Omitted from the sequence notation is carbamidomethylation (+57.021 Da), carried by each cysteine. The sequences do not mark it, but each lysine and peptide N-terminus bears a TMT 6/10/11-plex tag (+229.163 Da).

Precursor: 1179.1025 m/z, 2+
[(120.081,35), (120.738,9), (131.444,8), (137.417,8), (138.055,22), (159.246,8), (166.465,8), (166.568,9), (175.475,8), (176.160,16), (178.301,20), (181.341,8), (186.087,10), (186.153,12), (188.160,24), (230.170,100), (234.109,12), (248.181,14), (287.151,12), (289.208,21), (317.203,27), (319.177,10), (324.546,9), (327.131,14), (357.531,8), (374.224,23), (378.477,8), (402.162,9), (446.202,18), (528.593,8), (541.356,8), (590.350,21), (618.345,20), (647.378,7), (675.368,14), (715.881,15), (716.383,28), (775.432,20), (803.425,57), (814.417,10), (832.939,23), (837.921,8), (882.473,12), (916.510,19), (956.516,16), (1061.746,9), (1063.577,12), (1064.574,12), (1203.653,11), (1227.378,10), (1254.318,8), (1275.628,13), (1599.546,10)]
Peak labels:
234.11	y3
317.20	b1
374.22	b2
618.35	b4
675.37	b5
803.43	b6
916.51	b7
1063.58	b8
716.38	b11^2+
402.16	y5-17
289.21	a1
590.35	a4
775.43	a6
327.13	internal PDN
120.08	immonium F
230.17	tag ion
1064.57	b8 isotope
Best candidate: SGPFGQIFRPDNFVFGQSGA
Posterior probability: 90%
Molecular formula: C106[13C]4H158N27[15N]O30 | Theoretical neutral mass: 2356.1803 Da | Mass error: +4.3 ppm | Share of listed intensity explained: 52% | Cleavages seen: 9 of 19 | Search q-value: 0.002 | Cleavage: one end was not made by the enzyme | Residues the ladder does not order: P3-F4, R9-D11, N12-Q17, S18-A20

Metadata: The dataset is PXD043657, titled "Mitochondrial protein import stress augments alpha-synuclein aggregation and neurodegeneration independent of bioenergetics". The sample originates from Mus musculus. Recorded for this sample: material: spinal cord, Triton X-100 insoluble fraction; extract: 0.5% Triton X-100 insoluble fraction. Digestion protease: trypsin. Measured on Orbitrap Fusion Lumos.